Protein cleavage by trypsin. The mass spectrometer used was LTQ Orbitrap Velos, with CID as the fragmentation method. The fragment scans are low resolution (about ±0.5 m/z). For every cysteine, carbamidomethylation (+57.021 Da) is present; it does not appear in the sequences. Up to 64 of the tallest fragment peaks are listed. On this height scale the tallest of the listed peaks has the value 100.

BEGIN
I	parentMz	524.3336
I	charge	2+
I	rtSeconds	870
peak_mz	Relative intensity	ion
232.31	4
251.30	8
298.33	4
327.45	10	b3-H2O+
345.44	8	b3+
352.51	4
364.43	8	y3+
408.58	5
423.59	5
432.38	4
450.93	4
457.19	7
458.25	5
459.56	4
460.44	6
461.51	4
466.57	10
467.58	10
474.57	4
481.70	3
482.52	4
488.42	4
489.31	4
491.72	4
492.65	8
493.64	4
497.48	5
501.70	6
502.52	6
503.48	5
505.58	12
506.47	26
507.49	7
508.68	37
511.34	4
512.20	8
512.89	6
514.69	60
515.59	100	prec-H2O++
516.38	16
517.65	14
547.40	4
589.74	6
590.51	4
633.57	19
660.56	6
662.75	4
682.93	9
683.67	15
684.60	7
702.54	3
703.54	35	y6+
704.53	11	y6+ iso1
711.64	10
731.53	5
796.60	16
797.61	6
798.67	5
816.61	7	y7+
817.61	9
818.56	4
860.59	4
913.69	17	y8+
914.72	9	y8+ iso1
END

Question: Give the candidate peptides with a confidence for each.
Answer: K[+6.0201]PIPLENPK[+6.0201]
Conf.: 95%

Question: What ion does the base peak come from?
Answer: Identity of m/z 515.59: prec-H2O++ - the whole peptide after loss of water.